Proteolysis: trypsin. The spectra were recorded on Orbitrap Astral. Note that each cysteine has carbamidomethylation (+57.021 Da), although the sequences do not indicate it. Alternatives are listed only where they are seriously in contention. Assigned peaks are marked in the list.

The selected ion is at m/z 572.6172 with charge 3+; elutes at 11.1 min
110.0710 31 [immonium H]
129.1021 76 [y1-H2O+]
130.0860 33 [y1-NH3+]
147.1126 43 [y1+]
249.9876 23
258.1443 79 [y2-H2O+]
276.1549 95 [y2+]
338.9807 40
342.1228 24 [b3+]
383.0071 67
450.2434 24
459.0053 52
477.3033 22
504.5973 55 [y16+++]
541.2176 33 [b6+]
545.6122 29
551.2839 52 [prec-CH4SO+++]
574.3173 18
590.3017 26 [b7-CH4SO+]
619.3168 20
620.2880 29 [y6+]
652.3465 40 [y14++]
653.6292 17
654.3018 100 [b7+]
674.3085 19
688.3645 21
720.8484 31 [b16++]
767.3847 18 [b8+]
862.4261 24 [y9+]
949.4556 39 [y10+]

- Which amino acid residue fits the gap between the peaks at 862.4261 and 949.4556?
  With a residue mass of 87.0320, serine (S) matches the gap of 87.0295.

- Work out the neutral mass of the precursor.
  1714.830 Da, from (m/z − 1.00728) × 3.

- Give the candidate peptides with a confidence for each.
  M[Oxidation]GHAGAIISGGKGTADEK (99%)